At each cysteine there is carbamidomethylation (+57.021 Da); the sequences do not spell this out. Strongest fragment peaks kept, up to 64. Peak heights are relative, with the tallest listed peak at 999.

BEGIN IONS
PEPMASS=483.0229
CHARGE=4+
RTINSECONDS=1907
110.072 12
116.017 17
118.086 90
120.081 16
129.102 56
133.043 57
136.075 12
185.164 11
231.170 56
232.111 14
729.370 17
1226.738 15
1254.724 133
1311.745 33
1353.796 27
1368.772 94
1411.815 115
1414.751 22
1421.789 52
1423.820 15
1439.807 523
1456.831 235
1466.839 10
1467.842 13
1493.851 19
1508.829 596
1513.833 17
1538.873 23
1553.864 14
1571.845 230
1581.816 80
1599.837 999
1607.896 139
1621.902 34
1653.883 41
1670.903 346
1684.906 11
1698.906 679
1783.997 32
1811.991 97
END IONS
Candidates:
* SRRAEEKIKGVGGACVLV	highly likely
Mods: only the fixed ones; Error: -0.0 ppm; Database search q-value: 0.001; Protein: Large ribosomal subunit protein uL15 (Rpl27a, P14115); Measured neutral mass: 1928.062 Da
Ions assigned: 1599.837 is b15, 1698.906 is b16, 1439.807 is b14, 1670.903 is a16, 1571.845 is a15, 1254.724 is b11, 1411.815 is a14, 1811.991 is b17, 1368.772 is b13, 118.086 is y1, 1581.816 is b15-H2O, 133.043 is Imm-C(cam), 231.170 is y2, 1421.789 is b14-H2O, 1311.745 is b12, 1783.997 is a17, 729.370 is b6, 1226.738 is a11

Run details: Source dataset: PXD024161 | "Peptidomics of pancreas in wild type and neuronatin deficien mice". The sample was sourced from Mus musculus. No protease digestion was performed before the peptides were measured. Analysis was carried out on Q Exactive.